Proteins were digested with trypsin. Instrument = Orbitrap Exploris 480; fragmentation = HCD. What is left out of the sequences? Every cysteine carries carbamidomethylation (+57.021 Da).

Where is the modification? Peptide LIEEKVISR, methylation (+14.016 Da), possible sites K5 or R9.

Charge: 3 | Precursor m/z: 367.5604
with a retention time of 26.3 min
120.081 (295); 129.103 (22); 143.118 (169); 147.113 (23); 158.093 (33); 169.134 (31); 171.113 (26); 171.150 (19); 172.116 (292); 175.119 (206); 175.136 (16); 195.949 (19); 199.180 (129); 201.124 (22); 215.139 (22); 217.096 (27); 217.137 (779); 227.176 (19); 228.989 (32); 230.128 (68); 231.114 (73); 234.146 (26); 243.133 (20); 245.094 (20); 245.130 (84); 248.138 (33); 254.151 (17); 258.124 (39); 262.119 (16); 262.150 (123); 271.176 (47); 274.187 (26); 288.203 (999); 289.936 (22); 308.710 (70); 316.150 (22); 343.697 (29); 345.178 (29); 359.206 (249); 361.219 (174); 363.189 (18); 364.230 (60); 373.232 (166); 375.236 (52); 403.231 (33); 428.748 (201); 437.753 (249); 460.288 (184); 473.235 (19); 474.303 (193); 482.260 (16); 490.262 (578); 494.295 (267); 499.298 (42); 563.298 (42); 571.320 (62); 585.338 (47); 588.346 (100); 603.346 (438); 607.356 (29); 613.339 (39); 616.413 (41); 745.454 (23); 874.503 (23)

Compatible with y1+ at 175.119, y2+ at 262.150 and y4+ at 474.303: K5. Not compatible: R9. LIEEK[+14.0157]VISR, modified at K5.

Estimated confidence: fairly high, 90%
Assignments:
158.093 y1-NH3+
175.119 y1+
199.180 a2+
227.176 b2+
262.150 y2+
308.710 y5++
364.230 y6-H2O++
373.232 y6++
375.236 y3+
428.748 y7-H2O++
437.753 y7++
474.303 y4+
494.295 y8++
616.413 y5+
745.454 y6+
874.503 y7+